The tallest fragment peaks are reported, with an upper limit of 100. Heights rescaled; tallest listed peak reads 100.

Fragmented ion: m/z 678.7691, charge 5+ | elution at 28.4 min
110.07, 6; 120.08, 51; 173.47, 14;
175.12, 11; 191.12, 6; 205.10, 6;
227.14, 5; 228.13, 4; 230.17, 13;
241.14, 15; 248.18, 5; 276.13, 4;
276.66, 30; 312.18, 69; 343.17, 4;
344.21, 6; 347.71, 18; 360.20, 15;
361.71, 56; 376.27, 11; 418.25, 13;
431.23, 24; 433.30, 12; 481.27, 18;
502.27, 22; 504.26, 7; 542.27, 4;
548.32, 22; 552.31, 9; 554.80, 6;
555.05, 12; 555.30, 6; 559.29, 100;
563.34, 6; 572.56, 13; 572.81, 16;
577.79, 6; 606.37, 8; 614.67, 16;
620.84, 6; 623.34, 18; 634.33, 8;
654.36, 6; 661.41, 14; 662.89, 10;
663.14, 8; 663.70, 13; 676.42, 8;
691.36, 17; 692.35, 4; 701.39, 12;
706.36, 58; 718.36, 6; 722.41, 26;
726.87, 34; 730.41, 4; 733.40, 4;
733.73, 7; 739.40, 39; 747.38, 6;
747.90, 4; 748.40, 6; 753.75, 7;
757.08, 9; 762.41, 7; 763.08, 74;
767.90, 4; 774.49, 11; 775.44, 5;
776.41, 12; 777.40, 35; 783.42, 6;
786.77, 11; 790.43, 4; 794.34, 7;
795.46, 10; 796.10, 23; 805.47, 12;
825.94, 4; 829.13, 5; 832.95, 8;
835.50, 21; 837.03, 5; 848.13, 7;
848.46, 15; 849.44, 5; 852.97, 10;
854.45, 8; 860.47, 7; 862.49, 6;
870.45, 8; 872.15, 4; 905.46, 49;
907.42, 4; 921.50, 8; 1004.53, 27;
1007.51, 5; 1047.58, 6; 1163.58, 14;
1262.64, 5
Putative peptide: (+229.16)-NHAAVLPDANK(+229.16)N(+0.98)HFLNAVVGAAFGAAGQR
Confidence in the match: 85%
Not ruled out: (+229.16)-NHAAVLPDAN(+0.98)K(+229.16)NHFLNAVVGAAFGAAGQR 10%
Monoisotopic mass: 3388.8158 Da
Error: -2.0 ppm
Explained intensity: 66%
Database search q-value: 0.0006
Protein's organism: Chaetomium thermophilum
Observed mass: 3388.809 Da
Stretches of unproven order: P7-D8, A9-K11, L15-N16, G27-Q28
Peak identities, assuming the first: immonium H (110.07), immonium F (120.08), y1 (175.12), int(FG) (205.10), int(LN) (228.13), intact tag (230.17), b2^2 (241.14), int(AFG) (276.13), b3^2 (276.66), b4^2 (312.18), y3-NH3 (343.17), b1 (344.21), y3 (360.20), b5^2 (361.71), b6^2 (418.25), y4 (431.23), b2 (481.27), y5 (502.27), y6-NH3 (542.27), b3 (552.31), y6 (559.29), b13^3 (614.67), b4 (623.34), b14^3 (663.70), y15^2 (701.39), y7 (706.36), b5 (722.41), b16^3 (739.40), b17^3 (763.08), y8 (777.40), b11^2 (795.46), b18^3 (796.10), b19^3 (829.13), b6 (835.50), b20^3 (848.13), b20^3 13C (848.46), b12^2 (852.97), int(PDANK(+229.16)N(+0.98)) (870.45), y10 (905.46), b13^2 (921.50), y11 (1004.53), b8 (1047.58)

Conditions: The sample material stems from Thermochaetoides thermophila. Sample details: strain: CGMCC 3.17990; material: mycelium; medium: CCM medium; time: 3 days growth; temperature: 30, 50 and 55 °C mixed in one TMT set; fraction: 8. Proteins were subjected to digestion with trypsin. Data were collected with HCD fragmentation on Q Exactive Plus.